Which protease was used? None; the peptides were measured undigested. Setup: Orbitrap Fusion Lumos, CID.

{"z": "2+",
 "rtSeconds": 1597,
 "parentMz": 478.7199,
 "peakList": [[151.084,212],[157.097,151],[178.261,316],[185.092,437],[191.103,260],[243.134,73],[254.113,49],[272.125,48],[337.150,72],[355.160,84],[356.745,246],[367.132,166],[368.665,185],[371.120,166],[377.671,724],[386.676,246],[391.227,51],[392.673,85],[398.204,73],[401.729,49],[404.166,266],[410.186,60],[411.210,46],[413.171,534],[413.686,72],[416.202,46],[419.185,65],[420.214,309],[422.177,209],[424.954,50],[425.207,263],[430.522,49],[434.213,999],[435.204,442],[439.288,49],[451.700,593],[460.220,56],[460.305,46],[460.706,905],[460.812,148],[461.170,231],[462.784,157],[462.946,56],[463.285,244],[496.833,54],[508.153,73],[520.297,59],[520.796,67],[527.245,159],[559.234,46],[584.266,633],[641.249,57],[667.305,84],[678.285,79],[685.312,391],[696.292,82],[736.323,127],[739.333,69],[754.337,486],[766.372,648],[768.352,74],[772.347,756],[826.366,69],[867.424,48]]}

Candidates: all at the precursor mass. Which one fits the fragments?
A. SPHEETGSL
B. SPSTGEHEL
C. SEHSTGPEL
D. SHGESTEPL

Answer B: SPSTGEHEL. Totals of matched b and y ions: 5 for A, 12 for B, 3 for C and 2 for D.

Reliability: 0.99
Matched peaks: 157.097 is a2; 185.092 is b2; 243.134 is y2-H2O; 254.113 is b3-H2O; 272.125 is b3; 355.160 is b4-H2O; 377.671 is y7-H2O++; 386.676 is y7++; 398.204 is y3; 404.166 is b8-H2O++; 413.171 is b8++; 435.204 is y8++; 527.245 is y4; 559.234 is b6; 584.266 is y5; 667.305 is y6-H2O; 678.285 is b7-H2O; 685.312 is y6; 696.292 is b7; 754.337 is y7-H2O; 772.347 is y7